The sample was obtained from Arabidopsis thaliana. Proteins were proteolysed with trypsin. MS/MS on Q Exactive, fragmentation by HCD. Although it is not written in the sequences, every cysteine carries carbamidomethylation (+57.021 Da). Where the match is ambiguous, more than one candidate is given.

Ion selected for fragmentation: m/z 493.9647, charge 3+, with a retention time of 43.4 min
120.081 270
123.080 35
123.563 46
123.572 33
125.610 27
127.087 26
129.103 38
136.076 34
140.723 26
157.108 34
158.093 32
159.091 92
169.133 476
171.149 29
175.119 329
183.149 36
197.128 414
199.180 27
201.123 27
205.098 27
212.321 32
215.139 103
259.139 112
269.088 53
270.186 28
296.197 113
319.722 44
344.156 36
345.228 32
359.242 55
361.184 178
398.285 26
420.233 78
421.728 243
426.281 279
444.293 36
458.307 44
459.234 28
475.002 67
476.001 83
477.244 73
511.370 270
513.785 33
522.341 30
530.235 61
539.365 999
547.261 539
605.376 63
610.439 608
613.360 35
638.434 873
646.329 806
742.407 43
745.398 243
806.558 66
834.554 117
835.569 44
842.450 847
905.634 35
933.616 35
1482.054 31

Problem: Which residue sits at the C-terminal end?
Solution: It is arginine (R).

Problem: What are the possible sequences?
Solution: RGVLLVPVVWGER (99%)

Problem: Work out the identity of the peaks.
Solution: 539.37 is b5+ | 638.43 is b6+ | 842.45 is y7+ | 646.33 is y5+ | 610.44 is a6+ | 547.26 is y4+ | 169.13 is internal VP-CO | 197.13 is internal VP | 175.12 is y1+ | 426.28 is b4+ | 511.37 is a5+ | 745.40 is y6+ | 421.73 is y7++ | 361.18 is y3+ | 834.55 is b8+ | 296.20 is internal VPV | 159.09 is Imm-W | 806.56 is a8+ | 530.24 is y4-NH3+ | 359.24 is b7-H2O++ | 458.31 is b9-H2O++ | 319.72 is b6++ | 344.16 is y3-NH3+ | 933.62 is b9+ | 157.11 is y1-H2O+ | 158.09 is y1-NH3+ | 522.34 is b5-NH3+ | 270.19 is b5++ | 398.29 is a4+

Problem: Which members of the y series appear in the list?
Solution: y1, y3, y4, y5, y6 and y7.

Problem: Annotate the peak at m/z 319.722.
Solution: m/z 319.722 is due to b6++, that is, the first 6 residues (RGVLLV), charge 2+.

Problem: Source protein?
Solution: Protein LOW PSII ACCUMULATION 1, chloroplastic (LPA1, Q9SRY4), residues 327 to 339; number of other genes with the same peptide: 2.